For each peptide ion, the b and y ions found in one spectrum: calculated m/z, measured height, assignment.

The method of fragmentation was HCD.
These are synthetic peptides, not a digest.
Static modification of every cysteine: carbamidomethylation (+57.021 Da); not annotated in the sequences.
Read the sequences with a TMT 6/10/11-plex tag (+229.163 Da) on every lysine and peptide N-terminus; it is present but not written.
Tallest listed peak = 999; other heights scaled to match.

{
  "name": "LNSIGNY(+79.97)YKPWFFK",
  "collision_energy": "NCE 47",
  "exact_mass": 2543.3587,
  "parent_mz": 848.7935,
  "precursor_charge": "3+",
  "ms2": [[343.254, 919, "b1+"], [376.276, 999, "y1+"], [457.297, 879, "b2+"], [523.344, 749, "y2+"], [544.329, 789, "b3+"], [655.905, 30, "y6++"], [657.413, 240, "b4+"], [670.413, 500, "y3+"], [714.435, 200, "b5+"], [796.418, 70, "b9++"], [828.478, 360, "b6+"], [856.492, 150, "y4+"], [953.545, 539, "y5+"], [1044.542, 10, "y12++"], [1071.507, 60, "b7+"], [1234.571, 30, "b8+"]]
}

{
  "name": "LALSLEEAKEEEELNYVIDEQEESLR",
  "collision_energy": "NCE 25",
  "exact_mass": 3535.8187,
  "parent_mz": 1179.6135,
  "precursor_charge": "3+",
  "ms2": [[836.482, 500, "b11++"], [890.421, 999, "y7+"], [901.003, 500, "b12++"], [965.525, 500, "b13++"], [1005.448, 500, "y8+"], [1022.067, 500, "b14++"], [1079.088, 500, "b15++"], [1118.532, 500, "y9+"], [1210.154, 500, "b17++"], [1324.210, 500, "b19++"]]
}

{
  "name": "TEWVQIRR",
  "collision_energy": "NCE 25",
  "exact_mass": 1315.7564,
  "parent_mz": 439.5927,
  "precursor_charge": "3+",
  "ms2": [[175.119, 749, "y1+"], [331.220, 125, "y2+"], [429.259, 749, "y6++"], [444.304, 125, "y3+"], [460.260, 874, "b2+"], [571.830, 874, "b7++"], [646.340, 999, "b3+"], [745.408, 250, "b4+"]]
}

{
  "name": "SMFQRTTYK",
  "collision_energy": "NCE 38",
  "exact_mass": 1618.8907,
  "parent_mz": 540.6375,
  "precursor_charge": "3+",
  "ms2": [[270.173, 77, "y2++"], [317.202, 256, "b1+"], [376.276, 922, "y1+"], [440.239, 435, "b5++"], [448.243, 717, "b2+"], [490.763, 51, "b6++"], [513.301, 77, "y6++"], [539.339, 999, "y2+"], [586.835, 154, "y7++"], [595.311, 666, "b3+"], [622.818, 102, "b8++"], [640.387, 640, "y3+"], [652.355, 205, "y8++"], [723.370, 743, "b4+"], [741.434, 666, "y4+"]]
}

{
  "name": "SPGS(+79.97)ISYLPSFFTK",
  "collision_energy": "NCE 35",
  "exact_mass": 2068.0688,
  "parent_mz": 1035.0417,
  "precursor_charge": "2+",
  "ms2": [[317.202, 739, "b1+"], [376.276, 410, "y1+"], [471.276, 80, "b3+"], [477.323, 240, "y2+"], [624.392, 150, "y3+"], [771.460, 110, "y4+"], [858.492, 50, "y5+"], [955.545, 999, "y6+"], [1068.629, 210, "y7+"], [1114.538, 40, "b8+"], [1231.692, 110, "y8+"], [1318.724, 150, "y9+"], [1431.808, 50, "y10+"]]
}

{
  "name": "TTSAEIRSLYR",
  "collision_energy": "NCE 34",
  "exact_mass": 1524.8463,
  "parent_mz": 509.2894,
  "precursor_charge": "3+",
  "ms2": [[175.119, 170, "y1+"], [331.218, 20, "b1+"], [338.182, 30, "y2+"], [404.245, 999, "y6++"], [432.266, 20, "b2+"], [451.266, 30, "y3+"], [494.785, 50, "b7++"], [504.285, 30, "y8++"], [519.298, 50, "b3+"], [538.298, 140, "y4+"], [547.801, 10, "y9++"], [590.335, 110, "b4+"], [594.843, 110, "b9++"], [598.325, 30, "y10++"], [676.375, 180, "b10++"], [719.377, 350, "b5+"], [832.461, 10, "b6+"]]
}

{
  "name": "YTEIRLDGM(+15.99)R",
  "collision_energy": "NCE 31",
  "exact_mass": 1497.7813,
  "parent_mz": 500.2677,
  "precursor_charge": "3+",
  "ms2": [[175.119, 152, "y1+"], [379.176, 130, "y3+"], [393.234, 76, "b1+"], [438.740, 739, "y7++"], [446.758, 119, "b5++"], [494.203, 22, "y4+"], [553.785, 22, "y9++"], [560.814, 467, "b7++"], [589.324, 109, "b8++"], [607.287, 65, "y5+"], [623.324, 999, "b3+"], [662.842, 130, "b9++"], [736.408, 54, "b4+"], [876.472, 22, "y7+"]]
}

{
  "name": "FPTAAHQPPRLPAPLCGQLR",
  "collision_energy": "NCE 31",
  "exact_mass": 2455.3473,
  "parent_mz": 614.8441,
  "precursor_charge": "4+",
  "ms2": [[175.119, 18, "y1+"], [377.239, 36, "b1+"], [422.229, 71, "y7++"], [427.740, 161, "b6++"], [473.283, 36, "y4+"], [491.769, 339, "b7++"], [492.282, 178, "y13+++"], [538.642, 54, "b13+++"], [570.993, 18, "b14+++"], [575.339, 18, "b3+"], [580.654, 54, "y15+++"], [604.333, 18, "y16+++"], [633.314, 89, "y5+"], [646.376, 89, "b4+"], [689.393, 71, "y12++"], [717.413, 303, "b5+"], [737.919, 999, "y13++"], [746.398, 36, "y6+"], [801.948, 232, "y14++"], [807.459, 107, "b13++"], [843.451, 54, "y7+"], [854.472, 71, "b6+"], [870.478, 54, "y15++"], [1011.540, 18, "y9+"]]
}